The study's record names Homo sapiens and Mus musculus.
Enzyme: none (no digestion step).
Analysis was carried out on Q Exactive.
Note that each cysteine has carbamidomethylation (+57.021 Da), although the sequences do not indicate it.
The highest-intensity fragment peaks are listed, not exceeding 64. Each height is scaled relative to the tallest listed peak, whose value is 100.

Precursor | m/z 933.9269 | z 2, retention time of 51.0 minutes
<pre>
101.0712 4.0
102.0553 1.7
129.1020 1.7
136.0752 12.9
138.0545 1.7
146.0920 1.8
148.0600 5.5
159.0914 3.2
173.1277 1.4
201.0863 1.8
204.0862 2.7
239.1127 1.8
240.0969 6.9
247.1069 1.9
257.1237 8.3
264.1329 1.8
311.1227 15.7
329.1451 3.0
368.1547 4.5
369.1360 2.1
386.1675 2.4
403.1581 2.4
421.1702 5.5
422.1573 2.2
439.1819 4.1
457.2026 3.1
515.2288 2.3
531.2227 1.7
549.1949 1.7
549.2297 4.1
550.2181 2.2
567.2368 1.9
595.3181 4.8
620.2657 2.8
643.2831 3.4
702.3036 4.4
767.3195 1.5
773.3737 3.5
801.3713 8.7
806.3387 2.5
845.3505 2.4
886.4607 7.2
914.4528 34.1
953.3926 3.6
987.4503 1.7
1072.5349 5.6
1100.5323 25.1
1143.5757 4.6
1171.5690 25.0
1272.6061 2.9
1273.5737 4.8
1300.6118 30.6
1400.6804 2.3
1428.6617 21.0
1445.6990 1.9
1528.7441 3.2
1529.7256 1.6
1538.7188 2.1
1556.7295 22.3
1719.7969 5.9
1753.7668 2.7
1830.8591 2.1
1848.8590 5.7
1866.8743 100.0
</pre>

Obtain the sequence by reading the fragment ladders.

The uncharged mass of the precursor at m/z 933.9269 (2+) is 1865.839 Da.

y ladder from the C-terminus, baseline water + proton = 19.018:
y1 148.0600: +129.0422 = E
y2 311.1227: +163.0627 = Y
y3 439.1819: +128.0592 = Q
y4 567.2368: +128.0549 = Q
y6 767.3195: +200.0827 = tentatively A + E, order unknown
y7 953.3926: +186.0731 = W
y? 1753.7668: +800.3742 = a stretch that the mass alone does not identify
Final y -> MH+: 113.08 = L/I

Reading the b ions from the N-terminus, with a proton (1.007) as the start:
b? 702.3036: +701.2963 = a stretch that the mass alone does not identify
b? 801.3713: +99.0677 = V
b? 914.4528: +113.0815 = L/I
b? 1100.5323: +186.0795 = W
b? 1171.5690: +71.0367 = A
b? 1300.6118: +129.0428 = E
b? 1428.6617: +128.0499 = Q
b? 1556.7295: +128.0678 = Q
b? 1719.7969: +163.0674 = Y
Last b ion to whole peptide (MH+, less water): 129.04 = E

Joining the ladders at b 702.3036 and y 1753.7668: 588.22 = a stretch that the mass alone does not identify

The steps fix L<588.22>VLWAEQQYE, where a mass stands for residues that they leave open. Each L may be isoleucine.

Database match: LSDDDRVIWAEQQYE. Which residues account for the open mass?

- SDDDR: calculated 588.214, observed 588.22
Peptide mass: 1865.843 Da (calculated).

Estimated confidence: 99%
Ion assignments:
- imm(Q), 101.0712
- imm(E), 102.0553
- imm(Y), 136.0752
- y1, 148.0600
- imm(W), 159.0914
- a2, 173.1277
- int AE, 201.0863
- int QQ, 257.1237
- y2, 311.1227
- int AEQ, 329.1451
- int EQQ-H2O, 368.1547
- int EQQ, 386.1675
- y3-H2O, 421.1702
- y3-NH3, 422.1573
- y3, 439.1819
- int AEQQ, 457.2026
- y4-H2O, 549.2297
- y4-NH3, 550.2181
- y4, 567.2368
- b6, 702.3036
- y6, 767.3195
- a7, 773.3737
- b7, 801.3713
- a8, 886.4607
- b8, 914.4528
- y7, 953.3926
- a9, 1072.5349
- b9, 1100.5323
- a10, 1143.5757
- b10, 1171.5690
- b11, 1300.6118
- a12, 1400.6804
- b12, 1428.6617
- a13, 1528.7441
- b13-H2O, 1538.7188
- b13, 1556.7295
- b14, 1719.7969
- y14, 1753.7668